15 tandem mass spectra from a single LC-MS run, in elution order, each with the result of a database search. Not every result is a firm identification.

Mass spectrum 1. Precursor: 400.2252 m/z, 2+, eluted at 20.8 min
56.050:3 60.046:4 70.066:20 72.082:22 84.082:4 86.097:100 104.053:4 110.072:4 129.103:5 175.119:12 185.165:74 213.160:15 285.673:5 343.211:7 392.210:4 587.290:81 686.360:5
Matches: {"IVGSGPGGR": "90%"}
Mods: none
Molecular formula: C33H58N12O11
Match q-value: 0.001
From protein: Dihydrolipoamide acetyltransferase component of pyruvate dehydrogenase complex (LAT2, B8BUM6)
Peaks accounted for: imm(S) at 60.046 | imm(P) at 70.066 | imm(V) at 72.082 | imm(L/I) at 86.097 | y1 at 175.119 | a2 at 185.165 | b2 at 213.160 | y7 at 587.290 | y8 at 686.360

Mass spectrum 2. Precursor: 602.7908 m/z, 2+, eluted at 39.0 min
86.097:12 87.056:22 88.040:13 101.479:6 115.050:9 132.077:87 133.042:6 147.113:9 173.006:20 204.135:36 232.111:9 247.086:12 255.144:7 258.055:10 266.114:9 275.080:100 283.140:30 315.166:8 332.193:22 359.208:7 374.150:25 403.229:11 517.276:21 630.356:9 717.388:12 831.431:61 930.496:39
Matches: {"NC[Carbamidomethyl]VNSLNAQGK": "99%"}
Mods: carbamidomethylation on C2
Molecular formula: C47H81N17O18S
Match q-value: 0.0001
From protein: ATP synthase subunit gamma, mitochondrial (THAPSDRAFT_5026, B8C1R6)
Peaks accounted for: imm(L/I) at 86.097 | a1 at 87.056 | imm(C(cam)) at 133.042 | y1 at 147.113 | y2 at 204.135 | a2 at 247.086 | b2-NH3 at 258.055 | b2 at 275.080 | y3-NH3 at 315.166 | y3 at 332.193 | b3 at 374.150 | y4 at 403.229 | y5 at 517.276 | y6 at 630.356 | y7 at 717.388 | y8 at 831.431 | y9 at 930.496

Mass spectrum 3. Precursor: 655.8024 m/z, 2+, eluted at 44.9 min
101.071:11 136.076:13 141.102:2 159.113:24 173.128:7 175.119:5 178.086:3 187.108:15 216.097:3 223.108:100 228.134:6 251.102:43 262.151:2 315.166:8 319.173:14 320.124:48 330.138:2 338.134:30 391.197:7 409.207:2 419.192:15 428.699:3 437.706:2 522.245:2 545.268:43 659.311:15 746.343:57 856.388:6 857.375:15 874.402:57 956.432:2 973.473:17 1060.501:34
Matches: {"SYSVQSNPEGSR": "99%"}
Mods: none
Molecular formula: C53H83N17O22
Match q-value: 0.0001
From protein: Multifunctional fusion protein (rbcS, A0A8F0WFD7)
Peaks accounted for: imm(Q) at 101.071 | imm(Y) at 136.076 | int SV-CO at 159.113 | y1 at 175.119 | int SV at 187.108 | int QS at 216.097 | a2 at 223.108 | int VQ at 228.134 | b2 at 251.102 | y2 at 262.151 | int SVQ at 315.166 | y3 at 319.173 | b3-H2O at 320.124 | b3 at 338.134 | b4-H2O at 419.192 | y8-H2O++ at 428.699 | y8++ at 437.706 | y10-NH3++ at 522.245 | y5 at 545.268 | y6 at 659.311 | y7 at 746.343 | y8-H2O at 856.388 | y8-NH3 at 857.375 | y8 at 874.402 | y9 at 973.473 | y10 at 1060.501

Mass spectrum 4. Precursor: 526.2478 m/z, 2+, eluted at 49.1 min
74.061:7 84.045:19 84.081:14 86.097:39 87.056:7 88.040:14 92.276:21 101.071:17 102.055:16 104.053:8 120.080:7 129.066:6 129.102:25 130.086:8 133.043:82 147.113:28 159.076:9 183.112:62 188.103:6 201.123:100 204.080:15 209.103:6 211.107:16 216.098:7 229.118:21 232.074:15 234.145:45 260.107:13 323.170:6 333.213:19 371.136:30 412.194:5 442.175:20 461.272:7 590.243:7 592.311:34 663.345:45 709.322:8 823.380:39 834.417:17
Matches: {"EVC[Carbamidomethyl]AMQVSK": "99%"}
Mods: carbamidomethylation on C3
Molecular formula: C42H74N12O15S2
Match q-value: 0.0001
From protein: Triosephosphate isomerase (TPI3, B8C8U5)
Peaks accounted for: imm(E-H2O) at 84.045 | imm(K-NH3) at 84.081 | imm(Q) at 101.071 | a1 at 102.055 | imm(M) at 104.053 | y1-H2O at 129.102 | y1-NH3 at 130.086 | imm(C(cam)) at 133.043 | y1 at 147.113 | a2 at 201.123 | int C[Carbamidomethyl]A-CO at 204.080 | b2-H2O at 211.107 | b2 at 229.118 | int C[Carbamidomethyl]A at 232.074 | y2 at 234.145 | int VC[Carbamidomethyl] at 260.107 | y6-H2O++ at 323.170 | y3 at 333.213 | b3-H2O at 371.136 | y7++ at 412.194 | b4-H2O at 442.175 | y4 at 461.272 | y5 at 592.311 | y6 at 663.345 | y7 at 823.380

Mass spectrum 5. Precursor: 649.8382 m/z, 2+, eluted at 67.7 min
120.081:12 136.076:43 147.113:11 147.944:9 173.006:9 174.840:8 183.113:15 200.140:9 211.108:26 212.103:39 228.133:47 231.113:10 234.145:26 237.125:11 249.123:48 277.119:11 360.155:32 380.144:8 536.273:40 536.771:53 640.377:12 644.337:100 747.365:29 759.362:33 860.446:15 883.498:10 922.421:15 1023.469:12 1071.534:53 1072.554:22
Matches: {"INPNLNVNADSK": "90%"}
Mods: none
Molecular formula: C54H91N17O20
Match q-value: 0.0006
From protein: PBP domain-containing protein (THAPSDRAFT_262506, B8C2R7)
Peaks accounted for: y1 at 147.113 | a2 at 200.140 | b2-NH3 at 211.108 | b2 at 228.133 | y2 at 234.145 | y10++ at 536.273 | y10++ 13C at 536.771 | y7 at 747.365 | y8 at 860.446 | y10 at 1071.534
Probable co-eluting peptide: EFTYDPSQQGK (2+, m/z 650.29): b2 at 277.119 | y6 at 644.337 | y7 at 759.362 | y8 at 922.421 | y9 at 1023.469

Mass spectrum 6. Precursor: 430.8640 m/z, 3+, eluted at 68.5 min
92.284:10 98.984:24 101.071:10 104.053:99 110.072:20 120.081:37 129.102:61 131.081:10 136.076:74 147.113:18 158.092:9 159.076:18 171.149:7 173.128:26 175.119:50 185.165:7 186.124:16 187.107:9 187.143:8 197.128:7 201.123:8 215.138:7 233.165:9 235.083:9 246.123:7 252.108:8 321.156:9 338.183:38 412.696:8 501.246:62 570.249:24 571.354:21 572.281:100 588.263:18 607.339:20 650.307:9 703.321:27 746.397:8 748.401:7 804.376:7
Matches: {"GKDDATMAYYR": "99%"}
Mods: none
Molecular formula: C55H83N15O19S
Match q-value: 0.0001
From protein: Pt17531-like protein (FCP3, B8CEQ3)
Peaks accounted for: imm(M) at 104.053 | imm(Y) at 136.076 | y1-NH3 at 158.092 | y1 at 175.119 | b2 at 186.124 | y2-NH3 at 321.156 | y2 at 338.183 | y3 at 501.246 | b6-H2O at 570.249 | y4 at 572.281 | b6 at 588.263 | y5 at 703.321 | y6 at 804.376

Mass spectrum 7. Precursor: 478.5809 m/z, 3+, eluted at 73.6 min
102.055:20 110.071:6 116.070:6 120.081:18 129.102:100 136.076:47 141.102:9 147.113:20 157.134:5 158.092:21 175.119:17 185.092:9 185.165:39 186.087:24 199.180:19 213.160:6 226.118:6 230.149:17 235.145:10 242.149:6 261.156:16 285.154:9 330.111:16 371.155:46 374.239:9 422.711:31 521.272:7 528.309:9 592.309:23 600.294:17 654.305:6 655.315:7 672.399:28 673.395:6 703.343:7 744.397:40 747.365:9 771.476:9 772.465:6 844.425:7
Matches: {"TKPSADLEAM[Oxidation]INK": "99%"}
Mods: oxidation on M10
Molecular formula: C60H104N16O22S
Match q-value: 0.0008
From protein: Superoxide dismutase (THAPSDRAFT_32874, B8BXP6)
Peaks accounted for: imm(E) at 102.055 | y1-H2O at 129.102 | y1 at 147.113 | b2 at 230.149 | y2 at 261.156 | y3 at 374.239 | y4 at 521.272 | y5-CH4SO at 528.309 | y5 at 592.309 | b6 at 600.294 | y6-H2O at 703.343

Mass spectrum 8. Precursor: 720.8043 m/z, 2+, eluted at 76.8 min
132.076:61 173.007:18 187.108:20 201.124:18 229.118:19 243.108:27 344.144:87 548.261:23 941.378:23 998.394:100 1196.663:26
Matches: {"LDDVGYDDVGGC[Carbamidomethyl]R": "90%"}
Mods: carbamidomethylation on C12
Molecular formula: C58H89N17O24S
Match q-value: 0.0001
Peaks accounted for: a2 at 201.124 | b2 at 229.118 | b3 at 344.144 | y5 at 548.261 | y8 at 941.378 | y9 at 998.394

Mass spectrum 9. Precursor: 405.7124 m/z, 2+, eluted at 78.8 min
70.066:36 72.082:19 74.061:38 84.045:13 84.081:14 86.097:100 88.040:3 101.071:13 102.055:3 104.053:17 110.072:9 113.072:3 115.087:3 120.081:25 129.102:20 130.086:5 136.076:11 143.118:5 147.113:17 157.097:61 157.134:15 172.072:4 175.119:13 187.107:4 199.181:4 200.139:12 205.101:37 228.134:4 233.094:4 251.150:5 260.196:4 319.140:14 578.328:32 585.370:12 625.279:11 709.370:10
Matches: {"TMGNFIK": "90%"}
Mods: none
Molecular formula: C36H59N9O10S
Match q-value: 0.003
Peaks accounted for: a1 at 74.061 | imm(K-NH3) at 84.081 | imm(L/I) at 86.097 | imm(M) at 104.053 | imm(F) at 120.081 | y1-H2O at 129.102 | y1-NH3 at 130.086 | y1 at 147.113 | int GN at 172.072 | a2 at 205.101 | b2 at 233.094 | y2 at 260.196 | int GNF at 319.140 | y5 at 578.328 | y6 at 709.370

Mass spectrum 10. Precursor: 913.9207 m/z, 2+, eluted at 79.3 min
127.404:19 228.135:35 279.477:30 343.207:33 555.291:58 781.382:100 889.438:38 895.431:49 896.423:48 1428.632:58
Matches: {"NLATC[Carbamidomethyl]SADVNPEPDAPR": "90%"}
Mods: carbamidomethylation on C5
Molecular formula: C74H119N23O29S
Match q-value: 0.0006
From protein: V-type h-atpase subunit (THAPSDRAFT_262564, B8C360)
Peaks accounted for: b2 at 228.135 | y3 at 343.207 | y5 at 555.291 | y7 at 781.382 | y8 at 895.431

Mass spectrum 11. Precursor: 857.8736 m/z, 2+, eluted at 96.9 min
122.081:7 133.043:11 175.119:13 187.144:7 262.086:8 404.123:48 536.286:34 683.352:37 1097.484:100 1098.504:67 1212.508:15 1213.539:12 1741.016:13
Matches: {"ITC[Carbamidomethyl]QDPSDDFPTYR": "90%"}
Mods: carbamidomethylation on C3
Molecular formula: C73H107N19O27S
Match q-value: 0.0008
From protein: Chitin-binding type-1 domain-containing protein (THAPS_12594, B5YLV4)
Peaks accounted for: imm(C(cam)) at 133.043 | y1 at 175.119 | a2 at 187.144 | int TC[Carbamidomethyl] at 262.086 | int C[Carbamidomethyl]QD at 404.123 | y4 at 536.286 | y5 at 683.352 | y9 at 1097.484 | y10 at 1212.508

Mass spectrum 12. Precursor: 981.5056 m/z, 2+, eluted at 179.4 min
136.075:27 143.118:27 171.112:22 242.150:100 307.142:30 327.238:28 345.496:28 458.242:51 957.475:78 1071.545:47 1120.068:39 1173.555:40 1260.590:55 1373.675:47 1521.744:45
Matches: {"GLAISFISSEPDQEILDK": "45%", "GIAISFISSEPDQEILDK": "45%"}
The sequence fits with Ile and with Leu.
Peaks accounted for for the leading candidate: a2 at 143.118 | b2 at 171.112 | b3 at 242.150 | y8 at 957.475 | y10 at 1173.555 | y11 at 1260.590 | y12 at 1373.675

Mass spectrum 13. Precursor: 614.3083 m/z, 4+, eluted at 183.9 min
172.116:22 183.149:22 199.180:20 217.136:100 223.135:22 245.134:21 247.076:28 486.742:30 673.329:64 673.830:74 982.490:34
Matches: {"MLDLGTHEVLPFEVPSEDRNR": "60%"}
Peaks accounted for: a2 at 217.136 | y3++ at 223.135 | b2 at 245.134 | y8++ at 486.742 | y11++ at 673.329 | y11++ 13C at 673.830 | y17-H2O++ at 982.490

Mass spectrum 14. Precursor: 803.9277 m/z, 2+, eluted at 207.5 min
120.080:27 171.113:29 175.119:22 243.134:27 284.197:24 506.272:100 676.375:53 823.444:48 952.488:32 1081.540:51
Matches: {"AVLELEEFGLPFSR": "99%"}
Mods: none
Molecular formula: C75H115N17O22
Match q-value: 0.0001
Peaks accounted for: imm(F) at 120.080 | b2 at 171.113 | y1 at 175.119 | int LE at 243.134 | b3 at 284.197 | y4 at 506.272 | y6 at 676.375 | y7 at 823.444 | y8 at 952.488 | y9 at 1081.540

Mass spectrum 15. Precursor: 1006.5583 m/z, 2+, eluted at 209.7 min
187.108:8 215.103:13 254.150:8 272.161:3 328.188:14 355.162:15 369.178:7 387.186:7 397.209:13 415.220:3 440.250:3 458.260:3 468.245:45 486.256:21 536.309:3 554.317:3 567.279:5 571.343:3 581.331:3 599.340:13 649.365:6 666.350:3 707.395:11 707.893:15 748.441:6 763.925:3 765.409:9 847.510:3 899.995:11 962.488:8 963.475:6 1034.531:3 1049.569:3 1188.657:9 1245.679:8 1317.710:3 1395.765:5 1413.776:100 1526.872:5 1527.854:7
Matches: {"DVLSALPAGPVNIVVSDAFK": "99%"}
Mods: none
Molecular formula: C92H150N22O28
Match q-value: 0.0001
From protein: PDZ domain-containing protein (THAPSDRAFT_21595, B8BWS4)
Peaks accounted for: a2 at 187.108 | b2 at 215.103 | int GPV at 254.150 | int LSA at 272.161 | b3 at 328.188 | b4-H2O at 397.209 | b4 at 415.220 | a5 at 458.260 | b5-H2O at 468.245 | b5 at 486.256 | y5 at 567.279 | a6 at 571.343 | b6-H2O at 581.331 | b6 at 599.340 | y6 at 666.350 | y14++ at 707.395 | y14++ 13C at 707.893 | y15++ at 763.925 | y7 at 765.409 | y11 at 1188.657 | y12 at 1245.679 | y14-H2O at 1395.765 | y14 at 1413.776 | y15 at 1526.872

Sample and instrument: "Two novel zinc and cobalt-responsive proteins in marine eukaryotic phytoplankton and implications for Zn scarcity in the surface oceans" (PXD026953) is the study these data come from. Sample details: organism: Thalassiosira pseudonana; strain: CCMP1335; material: whole cells; treatment: zinc added (no cobalt); time: log phase; medium: EDTA-buffered trace metal seawater medium. The digestion used trypsin. Measurements were performed with Q Exactive as the instrument.